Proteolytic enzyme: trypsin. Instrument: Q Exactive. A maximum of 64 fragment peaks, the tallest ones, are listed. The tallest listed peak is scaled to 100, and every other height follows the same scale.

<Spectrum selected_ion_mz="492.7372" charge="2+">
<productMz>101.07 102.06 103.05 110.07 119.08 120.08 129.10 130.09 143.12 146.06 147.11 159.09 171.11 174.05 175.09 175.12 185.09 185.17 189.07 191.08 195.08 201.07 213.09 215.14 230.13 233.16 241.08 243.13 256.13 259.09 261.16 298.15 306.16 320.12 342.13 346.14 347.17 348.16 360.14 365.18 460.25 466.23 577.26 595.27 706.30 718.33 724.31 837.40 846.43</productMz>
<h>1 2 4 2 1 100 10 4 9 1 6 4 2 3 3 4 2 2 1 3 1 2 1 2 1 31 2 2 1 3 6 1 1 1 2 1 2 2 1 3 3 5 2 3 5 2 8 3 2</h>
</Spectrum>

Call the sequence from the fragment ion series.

The precursor at m/z 492.7372, charge 2+, has a neutral mass of 983.460 Da.

In the y series, reading runs from the C-terminus and begins at water plus a proton (19.018):
y1 147.11: +128.09 = K
y 365.18: +218.07 = perhaps A + M(+15.99), or M + S (order unknown)
y 466.23: +101.05 = T
y 595.27: +129.04 = E
y 724.31: +129.04 = E
y 837.40: +113.09 = L/I
Mass difference, last y ion to MH+: 147.07 = F

Sequence with mass gaps: FLEET(218.07 Da)K. Any L could be I.

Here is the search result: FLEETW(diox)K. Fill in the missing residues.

218.07 Da is W(diox), whose residues add up to 218.069.
Total: 983.460 Da calculated, 983.460 Da from the precursor.

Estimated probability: 90%
Peak identities: imm(E) = 102.06 | imm(F) = 120.08 | y(1)-18 = 129.10 | y(1)-17 = 130.09 | y(1) = 147.11 | imm(W) = 159.09 | int. LE-28 = 215.14 | a(2) = 233.16 | int. EE-18 = 241.08 | int. LE = 243.13 | int. EE = 259.09 | b(2) = 261.16 | int. TW(diox) = 320.12 | int. EET-18 = 342.13 | y(2)-18 = 347.17 | y(2)-17 = 348.16 | int. EET = 360.14 | y(2) = 365.18 | y(3) = 466.23 | y(4)-18 = 577.26 | y(4) = 595.27 | y(5)-18 = 706.30 | y(5) = 724.31 | y(6) = 837.40